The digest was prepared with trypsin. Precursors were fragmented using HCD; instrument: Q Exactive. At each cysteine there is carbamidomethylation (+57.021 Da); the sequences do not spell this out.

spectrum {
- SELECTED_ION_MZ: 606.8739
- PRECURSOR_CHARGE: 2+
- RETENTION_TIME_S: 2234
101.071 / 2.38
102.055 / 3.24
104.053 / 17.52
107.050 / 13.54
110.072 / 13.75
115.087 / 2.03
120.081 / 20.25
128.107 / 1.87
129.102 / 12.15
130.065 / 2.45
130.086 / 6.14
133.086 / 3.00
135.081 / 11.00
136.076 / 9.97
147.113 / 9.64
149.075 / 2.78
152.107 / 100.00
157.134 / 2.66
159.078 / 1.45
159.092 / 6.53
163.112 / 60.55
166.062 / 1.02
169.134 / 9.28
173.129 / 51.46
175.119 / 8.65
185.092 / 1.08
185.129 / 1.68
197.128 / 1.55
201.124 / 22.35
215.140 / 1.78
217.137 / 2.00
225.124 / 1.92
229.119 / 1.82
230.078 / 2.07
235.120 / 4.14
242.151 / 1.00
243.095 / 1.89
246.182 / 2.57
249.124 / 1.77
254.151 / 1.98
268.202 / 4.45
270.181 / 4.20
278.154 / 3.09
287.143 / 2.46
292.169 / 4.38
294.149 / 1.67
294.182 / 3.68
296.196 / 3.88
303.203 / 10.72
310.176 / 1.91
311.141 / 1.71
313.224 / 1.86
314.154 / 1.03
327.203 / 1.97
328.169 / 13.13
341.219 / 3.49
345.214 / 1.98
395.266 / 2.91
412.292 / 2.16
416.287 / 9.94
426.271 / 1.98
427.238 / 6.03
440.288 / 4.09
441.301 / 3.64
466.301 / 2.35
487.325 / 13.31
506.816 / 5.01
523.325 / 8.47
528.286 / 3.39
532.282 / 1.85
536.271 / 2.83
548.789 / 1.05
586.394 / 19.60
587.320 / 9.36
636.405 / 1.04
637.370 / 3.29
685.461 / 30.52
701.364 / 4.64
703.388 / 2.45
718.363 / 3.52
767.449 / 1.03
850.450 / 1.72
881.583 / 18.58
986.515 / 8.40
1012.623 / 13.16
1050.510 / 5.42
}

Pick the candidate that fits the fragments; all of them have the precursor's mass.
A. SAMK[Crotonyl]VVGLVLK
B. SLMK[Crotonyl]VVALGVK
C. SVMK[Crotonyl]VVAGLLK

Best fit: B

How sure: very strong, 99%
Explained peaks: 147.113: y1 +K | 246.182: y2 +V | 303.203: y3 +G | 416.287: y4 +L | 487.325: y5 +A | 586.394: y6 +V | 685.461: y7 +V | 881.583: y8 +K[Crotonyl] | 1012.623: y9 +M | 506.816: y9²⁺ | 201.124: b2 +SL | 528.286: b4 +MK[Crotonyl] | 129.102: y1-H2O | 130.086: y1-NH3 | 314.154: b3-H2O | 173.129: a2 | 242.151: ALG internal | 270.181: VVA internal | 341.219: VALG internal | 395.266: K[Crotonyl]VV internal | 427.238: MK[Crotonyl]V internal | 466.301: K[Crotonyl]VVA internal | 104.053: imm M